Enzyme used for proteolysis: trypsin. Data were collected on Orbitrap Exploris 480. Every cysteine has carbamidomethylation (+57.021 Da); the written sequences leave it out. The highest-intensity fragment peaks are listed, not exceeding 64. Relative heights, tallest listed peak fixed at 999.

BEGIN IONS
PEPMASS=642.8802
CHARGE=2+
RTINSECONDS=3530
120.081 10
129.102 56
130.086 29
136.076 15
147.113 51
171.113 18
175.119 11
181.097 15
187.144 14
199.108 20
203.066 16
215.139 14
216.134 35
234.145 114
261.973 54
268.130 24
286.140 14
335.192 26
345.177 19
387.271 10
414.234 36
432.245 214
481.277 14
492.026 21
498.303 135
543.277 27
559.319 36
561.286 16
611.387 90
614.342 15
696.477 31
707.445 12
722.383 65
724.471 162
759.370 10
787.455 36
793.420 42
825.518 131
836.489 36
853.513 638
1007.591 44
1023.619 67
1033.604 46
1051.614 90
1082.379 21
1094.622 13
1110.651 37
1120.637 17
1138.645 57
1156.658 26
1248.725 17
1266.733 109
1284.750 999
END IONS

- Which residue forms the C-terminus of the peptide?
  K, that is, lysine.

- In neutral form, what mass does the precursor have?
  Take the m/z, subtract 1.00728, multiply what remains by 2, and you get 1283.746 Da.

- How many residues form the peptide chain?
  Number of residues: 11.

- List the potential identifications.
  RLIDILEPTSK - 0.99

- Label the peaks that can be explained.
  y1-18 at 129.102, y1-17 at 130.086, y1 at 147.113, int PT-28 at 171.113, int PT-18 at 181.097, int PT at 199.108, y2-18 at 216.134, y2 at 234.145, int PTS-18 at 268.130, int PTS at 286.140, y3 at 335.192, y4-18 at 414.234, y4 at 432.245, b4-17 at 481.277, b4 at 498.303, y5-18 at 543.277, y5 at 561.286, b5 at 611.387, a6 at 696.477, b6-17 at 707.445, b6 at 724.471, y7 at 787.455, a7 at 825.518, b7-17 at 836.489, b7 at 853.513, a9 at 1023.619, b9-18 at 1033.604, b9 at 1051.614, a10 at 1110.651, b10-18 at 1120.637, b10 at 1138.645, precursor at 1284.750

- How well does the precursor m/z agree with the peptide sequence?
  Expected m/z 642.8797; deviation +0.7 ppm.

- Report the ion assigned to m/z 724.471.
  At m/z 724.471: b6, corresponding to the first 6 residues (RLIDIL), charge 1+.